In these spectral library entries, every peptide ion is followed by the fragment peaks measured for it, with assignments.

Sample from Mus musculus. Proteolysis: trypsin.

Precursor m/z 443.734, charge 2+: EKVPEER
101.0712;31 101.1077;35[imm. K] 102.0555;116[a1]
110.0715;114 115.0868;39 127.0868;30
129.0660;32 129.1023;960 130.0864;189
136.0755;128 141.1021;44 147.1128;261
157.1330;56 169.0973;31 171.0760;38
175.1191;199[y1] 183.1497;34 185.1648;103
199.1084;29 222.1241;111 229.1419;33
240.1342;427[b2-H2O] 244.1656;44 256.1646;70
258.1444;157[b2] 265.6312;71[y4²⁺] 275.2084;28
276.1561;31 304.1615;189[y2] 311.2074;41
315.2026;60 317.1812;29 321.1924;87
339.2033;167[b3-H2O] 357.2135;201[b3] 363.1862;30
385.2587;32 386.2116;60 387.7171;32
433.2060;35[y3] 434.7268;59[parent-H2O²⁺] 435.2166;33
471.3019;68 473.3100;61 494.2301;40
496.2627;54 497.2638;62 513.2313;49[y4-NH3]
530.2566;1000[y4] 572.3761;31 582.3543;57
595.2744;93 609.3474;37 610.3525;67
611.3598;113 629.3255;300[y5] 659.3857;48
671.4506;30 675.3610;55 703.3734;52
711.3963;58 712.3855;29 739.3915;75
758.3344;96
Reliability: 0.98

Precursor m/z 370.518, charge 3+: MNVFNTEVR
102.0553;107[imm. E] 104.0531;611[imm. M] 110.0715;86
112.0760;366 116.0708;64 120.0809;762[imm. F]
127.0865;69 129.1022;1000 130.0873;61
136.0756;192 141.1022;108 147.1125;71
158.0920;120[y1-NH3] 169.0971;112 171.1127;110
173.1284;254 175.1060;246 175.1188;545[y1]
183.1490;120 186.1236;524[int. NV-CO] 199.1801;78
201.0688;96 201.1232;434 209.0917;156
211.1440;245 214.1182;150[int. NV] 219.1496;88
221.6421;117 229.0640;71[b2-NH3] 230.1134;61
242.1859;83 246.0905;788[b2] 257.1604;83[y2-NH3]
270.1814;73 271.1812;134 272.1644;69
274.1871;991[y2] 285.0094;409 288.1915;347
317.1634;60[a3] 324.2279;143 345.1585;393[b3]
355.0696;513 361.1855;71[int. NVF] 367.2344;103
385.2187;181[y3-H2O] 403.2298;365[y3] 429.2105;72
442.2777;477 447.7656;63 452.3210;82
456.2719;92 480.3185;92 498.3287;311
504.2771;223[y4] 506.7983;408 513.3385;60
541.3469;147 583.2847;66 600.3093;274[y5-H2O]
601.3016;147 626.4239;294 747.3777;299[y6-H2O]
748.3690;199[y6-NH3]
Reliability: 0.99

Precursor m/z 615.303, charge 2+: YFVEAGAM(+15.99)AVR
101.0712;47 102.0552;102[imm. E] 110.0715;108
115.0506;44 120.0810;333[imm. F] 129.1024;172
133.0431;32 133.0607;582 136.0756;766[imm. Y]
141.0656;32 147.1124;83 157.1339;36
159.0761;67 173.1276;36 175.1192;340[y1]
185.0553;77 187.1072;67 199.0701;45
201.1221;99 211.1436;37 212.1031;93
215.1024;46 219.1486;88 221.1273;53
229.1178;78 234.0530;42 248.0693;118
259.0380;103 276.0648;317 283.1080;40
283.1439;811[a2] 288.2037;53 290.0828;34
311.1386;485[b2] 314.0964;98 345.2259;37[y3]
356.1829;40 376.1849;34[int. FVE] 405.1083;80
410.2067;55[b3] 481.3130;40 492.2572;33[y4]
498.3388;182 520.1355;38 556.3183;212[y6-CH4SO]
563.2907;40[y5] 620.3153;231[y6] 627.3577;259[y7-CH4SO]
691.3551;285[y7] 693.4108;36 709.4351;1000
751.3781;105 752.3759;152 756.3975;410[y8-CH4SO]
802.3877;51[y8-H2O] 820.3946;326[y8] 824.4611;126
825.4784;97 855.4664;361[y9-CH4SO] 919.4646;277[y9]
953.5021;132 954.5112;170 1002.5441;43
1014.5081;37
Reliability: 0.99